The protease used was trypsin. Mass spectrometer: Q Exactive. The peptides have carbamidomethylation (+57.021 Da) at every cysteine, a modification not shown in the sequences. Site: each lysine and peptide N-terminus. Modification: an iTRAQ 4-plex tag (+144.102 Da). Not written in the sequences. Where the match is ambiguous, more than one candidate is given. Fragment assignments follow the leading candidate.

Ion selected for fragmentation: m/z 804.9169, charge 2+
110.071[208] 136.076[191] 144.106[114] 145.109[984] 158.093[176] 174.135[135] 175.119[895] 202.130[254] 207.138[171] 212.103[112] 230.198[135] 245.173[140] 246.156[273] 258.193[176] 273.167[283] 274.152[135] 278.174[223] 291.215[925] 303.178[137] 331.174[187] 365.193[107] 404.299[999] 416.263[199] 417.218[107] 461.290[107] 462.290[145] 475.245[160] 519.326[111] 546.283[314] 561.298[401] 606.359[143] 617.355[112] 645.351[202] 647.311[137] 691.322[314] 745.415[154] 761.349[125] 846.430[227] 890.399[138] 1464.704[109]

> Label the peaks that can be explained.
291.215 = y1, 404.299 = y2, 519.326 = y3, 606.359 = y4, 546.283 = y8^2, 273.167 = b1, 417.218 = b3, 647.311 = b5, 761.349 = b6, 890.399 = b7, 245.173 = a1, 145.109 = cleaved tag

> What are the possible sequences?
QSGTENELSDIK
Match confidence: 99%

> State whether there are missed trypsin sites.
No missed cleavages.

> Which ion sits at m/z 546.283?
At m/z 546.283 the ion is y8^2, which denotes the last 8 residues (ENELSDIK), charge 2+.